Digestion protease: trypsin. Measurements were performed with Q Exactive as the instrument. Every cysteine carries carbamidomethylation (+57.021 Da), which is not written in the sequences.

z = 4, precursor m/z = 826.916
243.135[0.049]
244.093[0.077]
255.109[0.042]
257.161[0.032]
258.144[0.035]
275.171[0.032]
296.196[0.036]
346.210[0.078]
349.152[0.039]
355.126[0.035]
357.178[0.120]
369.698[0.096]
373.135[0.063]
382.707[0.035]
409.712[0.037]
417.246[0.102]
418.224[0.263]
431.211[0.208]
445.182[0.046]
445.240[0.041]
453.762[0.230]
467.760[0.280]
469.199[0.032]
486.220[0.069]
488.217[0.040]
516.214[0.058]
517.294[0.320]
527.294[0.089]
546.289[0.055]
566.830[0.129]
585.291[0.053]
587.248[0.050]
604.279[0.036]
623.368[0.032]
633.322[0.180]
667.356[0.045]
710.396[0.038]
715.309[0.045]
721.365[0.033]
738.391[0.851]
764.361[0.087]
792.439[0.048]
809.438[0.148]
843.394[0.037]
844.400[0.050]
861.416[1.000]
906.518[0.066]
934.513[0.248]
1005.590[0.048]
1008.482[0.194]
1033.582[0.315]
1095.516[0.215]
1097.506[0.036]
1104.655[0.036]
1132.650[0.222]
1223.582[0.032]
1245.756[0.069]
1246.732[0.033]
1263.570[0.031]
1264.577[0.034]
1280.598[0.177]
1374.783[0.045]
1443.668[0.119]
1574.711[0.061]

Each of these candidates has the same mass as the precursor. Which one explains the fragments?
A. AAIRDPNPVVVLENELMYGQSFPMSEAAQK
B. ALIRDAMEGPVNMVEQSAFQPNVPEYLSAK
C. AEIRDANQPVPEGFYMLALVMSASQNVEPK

The answer is AAIRDPNPVVVLENELMYGQSFPMSEAAQK, option A. b and y ions matched to peaks: 28 for A, 0 for B and 2 for C.

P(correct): 99%
Labelled peaks:
* 861.42 = y8
* 738.39 = b7
* 517.29 = b10²⁺
* 1033.58 = b10
* 467.76 = b9²⁺
* 418.22 = b8²⁺
* 934.51 = b9
* 1132.65 = b11
* 1095.52 = y10
* 431.21 = y8²⁺
* 1008.48 = y9
* 633.32 = y6
* 1280.60 = y12
* 809.44 = b15²⁺
* 566.83 = b11²⁺
* 357.18 = internal LEN
* 1443.67 = y13
* 417.25 = y4
* 369.70 = b7²⁺
* 527.29 = b5
* 764.36 = y7
* 346.21 = y3
* 244.09 = internal EN
* 486.22 = internal LENE
* 906.52 = a9
* 373.14 = internal ENE
* 1574.71 = y14
* 516.21 = internal PMSEA
* 546.29 = y5
* 587.25 = internal PMSEAA
* 844.40 = y15²⁺
* 243.14 = internal LE
* 1005.59 = a10
* 1374.78 = b13
* 488.22 = internal NELM
* 349.15 = internal YGQ
* 710.40 = a7
* 409.71 = b8-NH3²⁺
* 843.39 = y8-H2O
* 296.20 = internal PVV
* 1104.66 = a11
* 258.14 = y2-NH3
* 355.13 = internal ENE-H2O
* 1264.58 = y12-NH3 13C
* 721.37 = b7-NH3
* 623.37 = b12²⁺
* 257.16 = y2-H2O
* 1223.58 = y11
* 275.17 = y2
* 1263.57 = y12-NH3